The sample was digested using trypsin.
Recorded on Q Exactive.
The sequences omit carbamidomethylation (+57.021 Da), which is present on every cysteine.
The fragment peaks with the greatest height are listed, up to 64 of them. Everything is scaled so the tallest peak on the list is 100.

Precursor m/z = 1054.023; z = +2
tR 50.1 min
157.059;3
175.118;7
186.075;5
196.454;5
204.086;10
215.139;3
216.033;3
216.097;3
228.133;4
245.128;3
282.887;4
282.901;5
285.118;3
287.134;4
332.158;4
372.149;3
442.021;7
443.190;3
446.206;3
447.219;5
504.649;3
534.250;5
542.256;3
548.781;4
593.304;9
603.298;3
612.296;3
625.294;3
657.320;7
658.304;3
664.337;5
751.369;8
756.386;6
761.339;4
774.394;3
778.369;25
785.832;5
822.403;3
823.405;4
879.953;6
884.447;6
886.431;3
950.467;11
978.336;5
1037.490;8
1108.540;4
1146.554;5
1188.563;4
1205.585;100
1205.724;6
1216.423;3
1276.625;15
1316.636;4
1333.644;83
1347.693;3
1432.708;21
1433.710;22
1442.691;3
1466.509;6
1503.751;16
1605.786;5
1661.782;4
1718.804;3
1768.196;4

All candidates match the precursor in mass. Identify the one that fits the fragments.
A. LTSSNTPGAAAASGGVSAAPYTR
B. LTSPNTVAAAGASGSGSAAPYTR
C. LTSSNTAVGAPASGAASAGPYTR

C

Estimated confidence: 99%
Fragment ions: 175.118 [y1], 215.139 [b2], 216.097 [int(NT)], 228.133 [int(AVG)], 287.134 [int(NTA)], 593.304 [y5], 603.298 [y13++], 657.320 [b7-H2O], 658.304 [b7-NH3], 664.337 [y6], 751.369 [y7], 756.386 [b8-H2O], 774.394 [b8], 822.403 [y8], 884.447 [b10-H2O], 950.467 [y10], 1037.490 [y11], 1108.540 [y12], 1188.563 [y13-NH3], 1205.585 [y13], 1276.625 [y14], 1316.636 [y15-NH3], 1333.644 [y15], 1432.708 [y16], 1433.710 [y16 iso1], 1503.751 [y17]